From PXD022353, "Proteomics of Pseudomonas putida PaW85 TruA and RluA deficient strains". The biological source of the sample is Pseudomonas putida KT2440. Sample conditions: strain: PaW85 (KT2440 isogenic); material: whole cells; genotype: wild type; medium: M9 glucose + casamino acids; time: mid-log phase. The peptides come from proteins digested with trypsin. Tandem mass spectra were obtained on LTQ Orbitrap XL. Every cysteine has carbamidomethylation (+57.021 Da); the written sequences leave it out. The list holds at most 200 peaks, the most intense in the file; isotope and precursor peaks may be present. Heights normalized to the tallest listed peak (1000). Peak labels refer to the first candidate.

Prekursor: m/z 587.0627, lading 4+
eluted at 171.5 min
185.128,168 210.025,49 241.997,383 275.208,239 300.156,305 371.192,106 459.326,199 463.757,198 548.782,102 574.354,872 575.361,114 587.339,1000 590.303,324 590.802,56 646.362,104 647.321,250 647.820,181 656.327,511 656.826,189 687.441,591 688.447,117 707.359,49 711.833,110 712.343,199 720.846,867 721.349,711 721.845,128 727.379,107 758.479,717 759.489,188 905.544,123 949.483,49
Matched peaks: 275.208 -> y2; 459.326 -> y4; 574.354 -> y5; 687.441 -> y6; 758.479 -> y7; 905.544 -> y8; 185.128 -> b2; 949.483 -> b8; 548.782 -> b9^2+; 656.327 -> b11^2+; 720.846 -> b12^2+; 590.303 -> b10-H2O^2+; 647.321 -> b11-H2O^2+; 712.343 -> b12-NH3^2+; 300.156 -> int(AID); 371.192 -> int(AIDA); 575.361 -> y5 iso1; 590.802 -> b10-H2O^2+ iso1; 647.820 -> b11-H2O^2+ iso1; 656.826 -> b11^2+ iso1; 688.447 -> y6 iso1; 721.349 -> b12^2+ iso1; 721.845 -> b12^2+ iso2; 759.489 -> y7 iso1
Potential peptides:
- LAEHFHTLFTNEFAIDALKK (99%)
Precursor mass error: +0.1 ppm | Organism: Pseudomonas putida | Precursor neutral mass: 2344.222 Da | Stretches of unproven order: L1-A2, E3-L8, T10-N11, A17-L18